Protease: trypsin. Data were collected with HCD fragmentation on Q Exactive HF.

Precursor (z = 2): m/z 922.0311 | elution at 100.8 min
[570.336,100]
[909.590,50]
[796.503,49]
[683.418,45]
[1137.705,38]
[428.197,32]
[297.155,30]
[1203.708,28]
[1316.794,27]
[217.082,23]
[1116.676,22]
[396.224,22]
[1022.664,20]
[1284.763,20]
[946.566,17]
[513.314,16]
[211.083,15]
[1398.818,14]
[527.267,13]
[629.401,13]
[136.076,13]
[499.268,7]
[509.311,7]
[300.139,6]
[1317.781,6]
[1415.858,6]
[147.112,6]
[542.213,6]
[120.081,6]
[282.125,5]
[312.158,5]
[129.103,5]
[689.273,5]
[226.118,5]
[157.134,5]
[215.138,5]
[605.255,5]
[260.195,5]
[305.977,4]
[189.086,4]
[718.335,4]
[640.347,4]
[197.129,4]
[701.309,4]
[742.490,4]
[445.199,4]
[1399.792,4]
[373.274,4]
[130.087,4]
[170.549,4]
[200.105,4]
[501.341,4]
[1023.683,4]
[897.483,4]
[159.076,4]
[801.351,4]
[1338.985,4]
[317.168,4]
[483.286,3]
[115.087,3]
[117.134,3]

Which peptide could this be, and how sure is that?
MPAQVLSGIGFLGAGAILK
Conf.: 99%

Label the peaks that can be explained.
120.081	immonium F
129.103	y1-H2O
130.087	y1-NH3
147.112	y1
200.105	internal AGA
260.195	y2
282.125	b3-H2O
297.155	internal PAQ
300.139	b3
373.274	y3
396.224	internal PAQV
428.197	b4
499.268	a5
501.341	y5
509.311	internal PAQVL
527.267	b5
629.401	y7
640.347	b6
742.490	y8
897.483	b9
946.566	y10
1116.676	y12
1203.708	y13
1316.794	y14
1398.818	y15-NH3
1415.858	y15
Probably mixed in: SELDNFDILLLGPQLR, 2+, precursor 922.00. Ions: b2 217.082, y4 513.314, y5 570.336, y6 683.418, y7 796.503, y8 909.590, y9 1022.664, y10 1137.705, y11 1284.763